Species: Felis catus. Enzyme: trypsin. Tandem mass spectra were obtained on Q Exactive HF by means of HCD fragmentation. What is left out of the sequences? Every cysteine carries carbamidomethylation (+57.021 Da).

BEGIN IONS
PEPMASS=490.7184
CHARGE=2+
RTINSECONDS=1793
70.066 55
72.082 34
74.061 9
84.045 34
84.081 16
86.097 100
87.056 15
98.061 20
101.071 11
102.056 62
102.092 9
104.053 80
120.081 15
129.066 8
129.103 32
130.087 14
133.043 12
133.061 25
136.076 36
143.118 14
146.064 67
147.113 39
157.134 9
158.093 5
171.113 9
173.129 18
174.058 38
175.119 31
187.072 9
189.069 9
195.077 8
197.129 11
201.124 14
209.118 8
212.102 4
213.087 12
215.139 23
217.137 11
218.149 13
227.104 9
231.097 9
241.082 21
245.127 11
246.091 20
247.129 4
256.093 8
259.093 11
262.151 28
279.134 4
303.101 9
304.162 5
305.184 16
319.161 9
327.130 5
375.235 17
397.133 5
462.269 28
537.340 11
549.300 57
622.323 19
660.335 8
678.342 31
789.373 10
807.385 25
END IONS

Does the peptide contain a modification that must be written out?
Yes - acetylation on the N-terminus.

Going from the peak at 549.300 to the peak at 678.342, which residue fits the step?
Between the peaks lies a gap of 129.042, matching glutamate (E), for which the residue mass is 129.043.

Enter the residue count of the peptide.
It has 8 residues.

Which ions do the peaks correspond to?
175.119 = y1+ | 262.151 = y2+ | 375.235 = y3+ | 462.269 = y4+ | 549.300 = y5+ | 678.342 = y6+ | 807.385 = y7+ | 174.058 = b1+ | 303.101 = b2+ | 158.093 = y1-NH3+ | 245.127 = y2-NH3+ | 660.335 = y6-H2O+ | 789.373 = y7-H2O+ | 146.064 = a1+ | 173.129 = internal SL-CO | 201.124 = internal SL | 231.097 = internal EE-CO | 241.082 = internal EE-H2O | 259.093 = internal EE | 84.045 = Imm-E-H2O | 86.097 = Imm-L/I | 102.056 = Imm-E | 104.053 = Imm-M

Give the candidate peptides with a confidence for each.
[+42.0106]-MEESSLSR [high, 99%]

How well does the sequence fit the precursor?
Calculation gives m/z 490.7213, hence an error of -5.9 ppm.